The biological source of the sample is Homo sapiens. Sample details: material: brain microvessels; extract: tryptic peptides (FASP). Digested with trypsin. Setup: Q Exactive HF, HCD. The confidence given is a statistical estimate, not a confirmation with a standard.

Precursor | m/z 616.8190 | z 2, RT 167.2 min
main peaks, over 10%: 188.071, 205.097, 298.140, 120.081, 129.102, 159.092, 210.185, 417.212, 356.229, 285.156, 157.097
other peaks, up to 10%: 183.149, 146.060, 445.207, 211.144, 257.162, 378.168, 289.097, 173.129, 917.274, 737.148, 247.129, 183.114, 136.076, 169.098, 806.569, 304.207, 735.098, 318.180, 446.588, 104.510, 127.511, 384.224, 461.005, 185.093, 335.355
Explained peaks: 120.081 (immonium F) | 129.102 (a_2) | 157.097 (b_2) | 159.092 (immonium W) | 205.097 (y_1) | 257.162 (a_4) | 285.156 (b_4) | 298.140 (PAE internal) | 318.180 (y_2) | 356.229 (a_5) | 384.224 (b_5) | 445.207 (PAEF internal)
Best candidate: GVAGVPAEFSIW
Match probability: 90%
Modifications: none | Elemental formula: C59H85N13O16 | Bond coverage: 5 of 11 | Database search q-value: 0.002 | Specificity: one end was not made by the enzyme | Order not shown by the fragments: G1-V2, A3-G4, P6-S10